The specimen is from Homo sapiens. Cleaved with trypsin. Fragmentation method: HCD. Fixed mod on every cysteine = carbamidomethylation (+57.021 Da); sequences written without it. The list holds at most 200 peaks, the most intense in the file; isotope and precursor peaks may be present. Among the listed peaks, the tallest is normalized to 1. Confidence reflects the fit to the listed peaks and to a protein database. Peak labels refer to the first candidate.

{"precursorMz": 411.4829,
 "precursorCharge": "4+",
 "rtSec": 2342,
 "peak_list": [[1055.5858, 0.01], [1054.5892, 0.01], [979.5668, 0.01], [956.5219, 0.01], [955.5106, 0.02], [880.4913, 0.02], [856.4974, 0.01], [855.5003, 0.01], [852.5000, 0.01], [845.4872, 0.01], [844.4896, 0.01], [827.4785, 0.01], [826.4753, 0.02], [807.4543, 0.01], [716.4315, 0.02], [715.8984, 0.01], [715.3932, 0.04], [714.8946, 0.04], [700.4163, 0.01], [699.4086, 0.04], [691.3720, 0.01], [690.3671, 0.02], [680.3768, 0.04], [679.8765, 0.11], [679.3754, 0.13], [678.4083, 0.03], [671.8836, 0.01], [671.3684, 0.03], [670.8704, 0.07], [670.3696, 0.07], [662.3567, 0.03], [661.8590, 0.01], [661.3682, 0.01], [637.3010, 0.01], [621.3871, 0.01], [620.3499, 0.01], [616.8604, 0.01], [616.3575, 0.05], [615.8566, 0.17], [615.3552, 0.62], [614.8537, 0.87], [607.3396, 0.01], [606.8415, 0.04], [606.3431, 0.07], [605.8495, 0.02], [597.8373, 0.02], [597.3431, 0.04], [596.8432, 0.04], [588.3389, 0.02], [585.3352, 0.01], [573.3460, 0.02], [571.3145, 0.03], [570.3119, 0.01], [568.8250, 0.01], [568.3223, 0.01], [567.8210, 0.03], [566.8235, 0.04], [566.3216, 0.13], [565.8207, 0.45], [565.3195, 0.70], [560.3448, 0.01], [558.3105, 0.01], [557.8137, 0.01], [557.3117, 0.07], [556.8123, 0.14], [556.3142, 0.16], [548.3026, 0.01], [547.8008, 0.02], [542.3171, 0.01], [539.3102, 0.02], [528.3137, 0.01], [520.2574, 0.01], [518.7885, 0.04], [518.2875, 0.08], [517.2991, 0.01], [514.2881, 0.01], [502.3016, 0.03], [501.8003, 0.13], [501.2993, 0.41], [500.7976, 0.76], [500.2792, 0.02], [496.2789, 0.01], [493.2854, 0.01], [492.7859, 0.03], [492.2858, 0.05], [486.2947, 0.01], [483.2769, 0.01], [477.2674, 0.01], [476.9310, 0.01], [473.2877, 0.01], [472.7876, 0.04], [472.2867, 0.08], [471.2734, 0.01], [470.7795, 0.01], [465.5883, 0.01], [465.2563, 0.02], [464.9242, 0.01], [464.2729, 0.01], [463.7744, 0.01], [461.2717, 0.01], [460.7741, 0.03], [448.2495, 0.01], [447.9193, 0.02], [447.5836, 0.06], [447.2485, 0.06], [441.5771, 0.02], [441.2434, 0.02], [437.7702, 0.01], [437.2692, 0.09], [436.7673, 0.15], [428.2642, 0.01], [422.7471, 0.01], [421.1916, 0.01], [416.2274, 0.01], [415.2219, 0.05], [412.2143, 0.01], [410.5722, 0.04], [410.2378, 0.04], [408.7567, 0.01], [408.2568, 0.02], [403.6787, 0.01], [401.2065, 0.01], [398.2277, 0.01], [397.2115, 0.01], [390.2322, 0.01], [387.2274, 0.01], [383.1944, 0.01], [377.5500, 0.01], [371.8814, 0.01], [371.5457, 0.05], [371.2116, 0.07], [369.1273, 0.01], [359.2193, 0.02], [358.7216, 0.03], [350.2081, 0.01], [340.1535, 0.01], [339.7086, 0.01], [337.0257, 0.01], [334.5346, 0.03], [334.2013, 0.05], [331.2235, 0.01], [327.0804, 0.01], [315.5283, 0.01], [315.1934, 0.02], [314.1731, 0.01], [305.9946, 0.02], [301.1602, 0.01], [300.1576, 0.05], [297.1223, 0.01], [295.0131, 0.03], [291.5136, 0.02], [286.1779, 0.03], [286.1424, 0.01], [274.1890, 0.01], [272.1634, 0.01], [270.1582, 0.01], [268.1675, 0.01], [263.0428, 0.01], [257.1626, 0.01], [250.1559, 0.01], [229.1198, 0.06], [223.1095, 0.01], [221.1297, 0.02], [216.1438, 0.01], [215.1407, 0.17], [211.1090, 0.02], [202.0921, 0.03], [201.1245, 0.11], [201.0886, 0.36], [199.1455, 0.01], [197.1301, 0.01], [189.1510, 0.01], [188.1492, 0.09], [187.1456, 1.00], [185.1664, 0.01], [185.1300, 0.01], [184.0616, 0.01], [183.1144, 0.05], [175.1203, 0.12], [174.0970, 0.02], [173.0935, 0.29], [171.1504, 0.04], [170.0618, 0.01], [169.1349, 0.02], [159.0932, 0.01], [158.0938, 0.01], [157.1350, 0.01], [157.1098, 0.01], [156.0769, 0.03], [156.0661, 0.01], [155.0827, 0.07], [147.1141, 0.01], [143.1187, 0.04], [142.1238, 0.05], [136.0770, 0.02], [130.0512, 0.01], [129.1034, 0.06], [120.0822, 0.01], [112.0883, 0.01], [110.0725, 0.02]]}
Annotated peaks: 175.12 -> y1 +R, 331.22 -> y2 +R, 517.30 -> y3 +W, 588.34 -> y4 +A, 716.43 -> y5 +K, 358.72 -> y5^2+, 408.26 -> y6^2+ +V, 436.77 -> y7^2+ +G, 291.51 -> y7^3+, 472.29 -> y8^2+ +A, 315.19 -> y8^3+, 500.80 -> y9^2+ +G, 334.20 -> y9^3+, 565.32 -> y10^2+ +E, 614.85 -> y11^2+ +V, 679.38 -> y12^2+ +E, 714.89 -> y13^2+ +A, 476.93 -> y13^3+, 215.14 -> b2 +TI, 286.18 -> b3 +A, 415.22 -> b4 +E, 514.29 -> b5 +V, 157.11 -> y1-H2O, 158.09 -> y1-NH3, 500.28 -> y3-NH3, 571.31 -> y4-NH3, 699.41 -> y5-NH3, 350.21 -> y5-NH3^2+, 855.50 -> y7-NH3, 463.77 -> y8-NH3^2+, 492.29 -> y9-NH3^2+, 556.31 -> y10-H2O^2+, 605.85 -> y11-H2O^2+, 606.34 -> y11-NH3^2+, 670.37 -> y12-H2O^2+, 197.13 -> b2-H2O, 268.17 -> b3-H2O, 397.21 -> b4-H2O, 496.28 -> b5-H2O, 187.15 -> a2, 387.23 -> a4, 486.29 -> a5, 157.14 -> IA-CO internal, 173.09 -> AE-CO internal, 185.13 -> IA internal, 201.09 -> AE internal, 201.12 -> EV-CO internal, 211.11 -> EV-H2O internal, 229.12 -> EV internal, 286.14 -> VEG internal, 300.16 -> AEV internal, 314.17 -> IAE internal, 112.09 -> R-NH3 immonium, 159.09 -> W immonium, 174.10 -> AE-CO internal isotope, 188.15 -> a2 isotope, 189.15 -> a2 2nd isotope, 202.09 -> AE internal isotope, 216.14 -> b2 isotope, 301.16 -> AEV internal isotope, 315.53 -> y8^3+ isotope, 334.53 -> y9^3+ isotope, 408.76 -> y6^2+ isotope, 416.23 -> b4 isotope, 437.27 -> y7^2+ isotope, 437.77 -> y7^2+ 2nd isotope, 464.27 -> y8-NH3^2+ isotope, 472.79 -> y8^2+ isotope, 473.29 -> y8^2+ 2nd isotope, 477.27 -> y13^3+ isotope, 492.79 -> y9-NH3^2+ isotope, 493.29 -> y9-NH3^2+ 2nd isotope, 501.30 -> y9^2+ isotope, 501.80 -> y9^2+ 2nd isotope, 502.30 -> y9^2+ 3rd isotope, 556.81 -> y10-H2O^2+ isotope, 557.31 -> y10-H2O^2+ 2nd isotope, 557.81 -> y10-H2O^2+ 3rd isotope, 565.82 -> y10^2+ isotope, 566.32 -> y10^2+ 2nd isotope, 566.82 -> y10^2+ 3rd isotope, 606.84 -> y11-NH3^2+ isotope, 607.34 -> y11-NH3^2+ 2nd isotope, 615.36 -> y11^2+ isotope, 615.86 -> y11^2+ 2nd isotope, 616.36 -> y11^2+ 3rd isotope, 670.87 -> y12-H2O^2+ isotope, 671.37 -> y12-H2O^2+ 2nd isotope, 679.88 -> y12^2+ isotope, 680.38 -> y12^2+ 2nd isotope, 700.42 -> y5-NH3 isotope, 715.39 -> y13^2+ isotope, 715.90 -> y13^2+ 2nd isotope, 856.50 -> y7-NH3 isotope
Candidates, best first:
1. TIAEVEGAGVKAWRR: 99%
Modified residues: none; Elemental formula: C72H119N23O21; Calculated monoisotopic mass: 1641.8951 Da; Share of listed intensity explained: 82%; From protein: Arrestin domain-containing protein 1 (ARRDC1, Q8N5I2); Taxon: Homo sapiens; Neutral mass: 1641.902 Da; Order taken from the database: T1-I2